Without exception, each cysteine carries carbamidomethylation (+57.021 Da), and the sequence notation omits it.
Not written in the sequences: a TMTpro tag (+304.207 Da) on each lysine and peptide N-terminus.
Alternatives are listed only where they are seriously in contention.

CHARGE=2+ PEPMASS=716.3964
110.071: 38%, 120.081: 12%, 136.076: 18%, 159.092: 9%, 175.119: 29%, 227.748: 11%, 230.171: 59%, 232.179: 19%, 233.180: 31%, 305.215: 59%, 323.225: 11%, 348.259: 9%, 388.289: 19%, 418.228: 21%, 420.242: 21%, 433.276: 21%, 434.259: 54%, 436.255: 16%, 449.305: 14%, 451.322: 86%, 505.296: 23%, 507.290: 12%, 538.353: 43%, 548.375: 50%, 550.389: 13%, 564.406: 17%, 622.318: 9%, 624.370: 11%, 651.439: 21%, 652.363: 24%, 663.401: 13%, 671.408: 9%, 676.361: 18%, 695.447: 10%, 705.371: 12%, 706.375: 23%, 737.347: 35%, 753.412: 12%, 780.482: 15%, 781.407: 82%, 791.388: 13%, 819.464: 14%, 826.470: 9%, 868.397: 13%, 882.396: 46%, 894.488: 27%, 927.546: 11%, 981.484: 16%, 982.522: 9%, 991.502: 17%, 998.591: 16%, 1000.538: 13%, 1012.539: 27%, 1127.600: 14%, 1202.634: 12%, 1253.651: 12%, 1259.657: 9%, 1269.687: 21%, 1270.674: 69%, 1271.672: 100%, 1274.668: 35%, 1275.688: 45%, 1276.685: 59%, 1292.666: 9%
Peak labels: 451.322 y_1+ +K, 564.406 y_2+ +L, 695.447 y_3+ +M, 436.255 b_1+ +M, 507.290 b_2+ +A, 622.318 b_3+ +D, 737.347 b_4+ +D, 868.397 b_5+ +M, 981.484 b_6+ +L, 305.215 cleaved tag
Top hit: MADDMLK, 90%
Calculated mass: 1430.7759 Da
Precursor error: +1.7 ppm
Matched intensity: 17%
Bond coverage: 6 of 6
Organism: Homo sapiens
Observed mass: 1430.778 Da

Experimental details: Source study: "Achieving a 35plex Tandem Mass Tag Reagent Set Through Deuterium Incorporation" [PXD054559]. The sample derives from Homo sapiens. The sample: material: cells. Cleaved with trypsin. The technique used to fragment the peptides was HCD.